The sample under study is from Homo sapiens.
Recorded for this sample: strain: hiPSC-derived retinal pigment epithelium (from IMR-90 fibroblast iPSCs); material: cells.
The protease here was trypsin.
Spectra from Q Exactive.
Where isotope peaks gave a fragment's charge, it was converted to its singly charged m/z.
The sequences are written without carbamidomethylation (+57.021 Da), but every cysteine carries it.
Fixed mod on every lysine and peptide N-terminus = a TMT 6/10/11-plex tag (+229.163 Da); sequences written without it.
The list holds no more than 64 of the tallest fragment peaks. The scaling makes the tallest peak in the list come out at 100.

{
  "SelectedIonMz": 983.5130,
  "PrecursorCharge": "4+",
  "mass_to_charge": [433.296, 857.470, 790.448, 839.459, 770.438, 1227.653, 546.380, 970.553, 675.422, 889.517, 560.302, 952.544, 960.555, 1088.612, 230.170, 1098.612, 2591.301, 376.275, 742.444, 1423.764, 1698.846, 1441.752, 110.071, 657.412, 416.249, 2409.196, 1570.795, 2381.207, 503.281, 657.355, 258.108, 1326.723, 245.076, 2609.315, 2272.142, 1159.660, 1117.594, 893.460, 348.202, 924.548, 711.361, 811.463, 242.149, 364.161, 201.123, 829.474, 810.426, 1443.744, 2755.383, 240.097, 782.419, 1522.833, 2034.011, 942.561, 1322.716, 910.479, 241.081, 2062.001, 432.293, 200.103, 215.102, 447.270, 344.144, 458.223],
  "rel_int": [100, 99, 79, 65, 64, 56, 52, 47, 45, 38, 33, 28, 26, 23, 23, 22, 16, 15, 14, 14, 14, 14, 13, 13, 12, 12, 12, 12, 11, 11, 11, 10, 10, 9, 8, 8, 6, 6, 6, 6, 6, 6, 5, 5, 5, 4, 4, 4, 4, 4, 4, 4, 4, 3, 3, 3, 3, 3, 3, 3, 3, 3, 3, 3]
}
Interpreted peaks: 376.28 (y1 +K) | 433.30 (y2 +G) | 546.38 (y3 +L) | 675.42 (y4 +E) | 790.45 (y5 +D) | 889.52 (y6 +V) | 960.56 (y7 +A) | 1088.61 (y9 +GA) | 1159.66 (y10 +A) | 1322.72 (y11 +Y) | 1423.76 (y12 +T) | 1522.83 (y13 +V) | 416.25 (b1 +W) | 503.28 (b2 +S) | 560.30 (b3 +G) | 657.36 (b4 +P) | 770.44 (b5 +L) | 857.47 (b6 +S) | 970.55 (b7 +L) | 1098.61 (b8 +Q) | 1227.65 (b9 +E) | 1326.72 (b10 +V) | 1441.75 (b11 +D) | 1570.80 (b12 +E) | 1698.85 (b13 +Q) | 2062.00 (b16 +PQ[Deamidated]H) | 2272.14 (b18 +PL) | 2409.20 (b19 +H) | 2609.32 (b21 +VT) | 657.41 (y4-18) | 839.46 (b6-18) | 952.54 (b7-18) | 2591.30 (b21-18) | 742.44 (a5) | 829.47 (a6) | 942.56 (a7) | 2034.01 (a16) | 2381.21 (a19) | 200.10 (int AGA) | 201.12 (int LS) | 215.10 (int VD) | 240.10 (int QE-18) | 242.15 (int LQ) | 245.08 (int DE) | 258.11 (int QE) | 344.14 (int EVD) | 348.20 (int HPL) | 364.16 (int PQ[Deamidated]H) | 447.27 (int PLHV) | 458.22 (int SLQE) | 711.36 (int PQ[Deamidated]HPLH) | 110.07 (imm(H)) | 230.17 (intact tag)
Match: WSGPLSLQEVDEQPQ[Deamidated]HPLHVTYAGAAVDELGK
ID confidence: fairly high
Next best: WSGPLSLQEVDEQ[Deamidated]PQHPLHVTYAGAAVDELGK, very low
PTMs: deamidation on Q15; Formula: C171[13C]8H274N42[15N]2O55; Calculated mass: 3930.0205 Da; Error: +0.6 ppm; Matched intensity: 96%; Bonds covered: 27 of 31; Neutral mass: 3930.023 Da